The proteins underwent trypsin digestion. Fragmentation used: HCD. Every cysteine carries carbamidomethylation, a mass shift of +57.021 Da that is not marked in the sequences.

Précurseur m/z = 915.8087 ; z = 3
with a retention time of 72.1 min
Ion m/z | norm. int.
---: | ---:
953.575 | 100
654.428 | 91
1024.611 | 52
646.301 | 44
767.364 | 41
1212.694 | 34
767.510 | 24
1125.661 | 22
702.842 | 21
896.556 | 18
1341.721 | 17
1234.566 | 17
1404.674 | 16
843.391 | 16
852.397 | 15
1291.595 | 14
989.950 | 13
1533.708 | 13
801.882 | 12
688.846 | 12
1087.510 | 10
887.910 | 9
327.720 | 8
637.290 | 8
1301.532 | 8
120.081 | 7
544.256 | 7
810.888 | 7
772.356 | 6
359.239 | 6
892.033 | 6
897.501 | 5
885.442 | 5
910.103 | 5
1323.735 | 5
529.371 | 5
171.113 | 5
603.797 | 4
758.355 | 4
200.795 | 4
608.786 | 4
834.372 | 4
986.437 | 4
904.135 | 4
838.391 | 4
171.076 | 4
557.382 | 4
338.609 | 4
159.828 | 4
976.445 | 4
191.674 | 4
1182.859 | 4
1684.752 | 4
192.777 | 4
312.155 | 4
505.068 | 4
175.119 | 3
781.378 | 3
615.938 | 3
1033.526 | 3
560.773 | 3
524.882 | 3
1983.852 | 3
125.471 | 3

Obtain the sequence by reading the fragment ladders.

The precursor sits at m/z 915.8087 with charge 3+, so the neutral mass is 2744.404 Da.

Start at 19.018 (water plus a proton) and follow the y series from the C-terminus:
y1 175.119: +156.101 = R
y3 359.239: +184.120 = tentatively A + L/I, order unknown
y5 557.382: +198.143 = tentatively V + V
y6 654.428: +97.046 = P
y7 767.510: +113.082 = L/I
y8 896.556: +129.046 = E
y9 953.575: +57.019 = G
y10 1024.611: +71.036 = A
y11 1125.661: +101.050 = T
y12 1212.694: +87.033 = S
y13 1341.721: +129.027 = E
Between the last y ion and the whole peptide (MH+): 1403.69 = a stretch that the mass alone does not identify

b ladder, starting at 1.007 for a proton, read from the N-terminus:
b? 171.113: +170.106 = tentatively A + V, or G + L/I, order unknown
b? 772.356: +601.243 = a stretch that the mass alone does not identify
b? 885.442: +113.086 = L/I
b? 1087.510: +202.068 = tentatively A + M, or D + S, order unknown
b? 1234.566: +147.056 = F
b? 1291.595: +57.029 = G
b? 1404.674: +113.079 = L/I
b? 1533.708: +129.034 = E

These steps get as far as <gap 170.106><gap 601.243>L<gap 202.068>FGLESTAGELP<gap 198.143><gap 184.120>R, leaving the gaps open. L stands for leucine or isoleucine, which have the same mass.

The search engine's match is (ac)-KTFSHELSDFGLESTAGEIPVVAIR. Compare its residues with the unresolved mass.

- (ac)-K: calculated 170.106, observed 170.106
- TFSHE: calculated 601.250, observed 601.243
- SD: calculated 202.059, observed 202.068
- VV: calculated 198.137, observed 198.143
- AI: calculated 184.121, observed 184.120
Calculated mass 2744.402 Da; observed 2744.404 Da.

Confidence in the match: firm
Peak identities:
- y1, 175.119
- y3, 359.239
- y5, 557.382
- y6, 654.428
- y6++, 327.720
- y7, 767.510
- y8, 896.556
- y9, 953.575
- y10, 1024.611
- y11, 1125.661
- y12, 1212.694
- y13, 1341.721
- b1, 171.113
- b6, 772.356
- b7, 885.442
- b9, 1087.510
- b9++, 544.256
- b10, 1234.566
- b11, 1291.595
- b11++, 646.301
- b12, 1404.674
- b12++, 702.842
- b13, 1533.708
- b13++, 767.364
- b14++, 810.888
- b18++, 989.950
- y13-H2O, 1323.735
- b10-H2O++, 608.786
- b11-H2O++, 637.290
- b13-H2O++, 758.355
- b14-H2O++, 801.882
- b15-H2O++, 852.397
- b16-H2O++, 887.910
- imm(F), 120.081